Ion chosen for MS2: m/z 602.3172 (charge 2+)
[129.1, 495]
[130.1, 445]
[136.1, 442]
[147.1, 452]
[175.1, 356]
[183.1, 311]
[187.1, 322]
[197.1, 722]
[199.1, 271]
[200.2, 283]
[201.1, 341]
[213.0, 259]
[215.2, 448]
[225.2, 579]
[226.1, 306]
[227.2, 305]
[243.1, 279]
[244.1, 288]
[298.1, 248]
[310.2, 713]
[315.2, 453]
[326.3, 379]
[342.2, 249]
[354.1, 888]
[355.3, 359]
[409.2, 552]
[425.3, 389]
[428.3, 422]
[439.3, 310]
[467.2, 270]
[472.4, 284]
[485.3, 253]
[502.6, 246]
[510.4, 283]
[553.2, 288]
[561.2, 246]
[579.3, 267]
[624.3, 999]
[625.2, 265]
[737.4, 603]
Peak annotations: 147.1 is y1 +K | 310.2 is y2 +Y | 425.3 is y3 +D | 553.2 is y4 +Q | 624.3 is y5 +A | 737.4 is y6 +L | 225.2 is b2 +[-17.0265]-QL | 354.1 is b3 +E | 467.2 is b4 +L | 129.1 is y1-H2O | 197.1 is a2 | 326.3 is a3 | 439.3 is a4 | 136.1 is Y immonium | 625.2 is y5 M+1
Best match: [-17.0265]-QLELLAQDYK (99%)
Elemental formula: C55H86N12O18
Precursor mass error: +1.3 ppm
Bond coverage: 8 of 9
From protein: Mitofusin-2 (Mfn2, Q80U63)
Residues: 407-416
Neutral mass: 1202.620 Da

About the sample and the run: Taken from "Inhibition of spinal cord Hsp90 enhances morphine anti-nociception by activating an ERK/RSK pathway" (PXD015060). The sample derives from Mus musculus. Conditions of this sample: material: spinal cord lysate; extract: SDS-PAGE gel slice, in-gel trypsin digest. The data come from Orbitrap Fusion Lumos. MS2 resolution: low (0.5 m/z tolerance).